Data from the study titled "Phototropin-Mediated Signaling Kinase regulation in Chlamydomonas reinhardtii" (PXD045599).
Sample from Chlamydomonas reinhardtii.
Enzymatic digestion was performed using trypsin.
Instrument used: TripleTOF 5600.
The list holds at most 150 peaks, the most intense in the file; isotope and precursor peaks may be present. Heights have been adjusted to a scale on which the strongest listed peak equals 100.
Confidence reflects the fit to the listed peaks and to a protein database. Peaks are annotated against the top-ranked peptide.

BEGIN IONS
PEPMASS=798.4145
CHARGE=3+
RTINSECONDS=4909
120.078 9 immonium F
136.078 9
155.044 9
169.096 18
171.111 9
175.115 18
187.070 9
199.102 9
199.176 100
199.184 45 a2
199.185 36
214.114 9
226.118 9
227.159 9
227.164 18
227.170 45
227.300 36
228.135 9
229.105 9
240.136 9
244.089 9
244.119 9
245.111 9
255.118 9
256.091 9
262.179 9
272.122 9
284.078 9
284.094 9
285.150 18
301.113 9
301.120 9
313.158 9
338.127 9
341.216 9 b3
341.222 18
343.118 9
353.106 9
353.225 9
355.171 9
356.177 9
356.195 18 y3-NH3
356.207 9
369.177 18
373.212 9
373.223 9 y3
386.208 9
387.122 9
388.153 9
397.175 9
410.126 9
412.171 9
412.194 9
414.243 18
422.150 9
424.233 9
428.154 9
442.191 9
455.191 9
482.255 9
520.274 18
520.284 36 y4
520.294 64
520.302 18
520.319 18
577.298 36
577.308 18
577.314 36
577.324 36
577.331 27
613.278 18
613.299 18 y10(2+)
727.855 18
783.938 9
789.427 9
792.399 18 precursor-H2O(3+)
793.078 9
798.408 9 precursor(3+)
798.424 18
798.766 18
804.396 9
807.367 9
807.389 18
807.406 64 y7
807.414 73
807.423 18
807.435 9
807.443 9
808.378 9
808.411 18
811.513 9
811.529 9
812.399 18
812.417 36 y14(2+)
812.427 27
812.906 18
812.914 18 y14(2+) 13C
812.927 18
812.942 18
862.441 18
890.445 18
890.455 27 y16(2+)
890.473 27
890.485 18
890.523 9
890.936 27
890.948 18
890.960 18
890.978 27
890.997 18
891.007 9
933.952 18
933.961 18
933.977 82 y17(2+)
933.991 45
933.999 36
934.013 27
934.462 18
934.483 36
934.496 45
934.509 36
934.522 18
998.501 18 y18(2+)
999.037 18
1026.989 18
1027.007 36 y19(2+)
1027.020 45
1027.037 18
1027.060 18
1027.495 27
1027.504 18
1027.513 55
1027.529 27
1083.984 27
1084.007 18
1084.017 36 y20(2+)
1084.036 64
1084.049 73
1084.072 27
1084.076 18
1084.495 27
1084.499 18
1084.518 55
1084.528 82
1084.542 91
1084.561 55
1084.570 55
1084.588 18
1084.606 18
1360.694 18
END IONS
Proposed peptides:
  LLNGESGVGLIDRFDASEFPTR - fairly confident
PTMs: none
Formula: C105H165N29O35
Calculated mass: 2392.2023 Da
Precursor error: +8.1 ppm
Intensity explained: 15%
Cleavages seen: 10 of 21
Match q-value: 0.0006
Protein match: 3-oxoacyl-[acyl-carrier-protein] synthase (CHLRE_11g467723v5, A0A2K3D7U3)
Location: 61-82
Taxon: Chlamydomonas reinhardtii
Order not fixed by the main ion series: G7-V8, G9-D12, R13-D15, A16-E18, P20-R22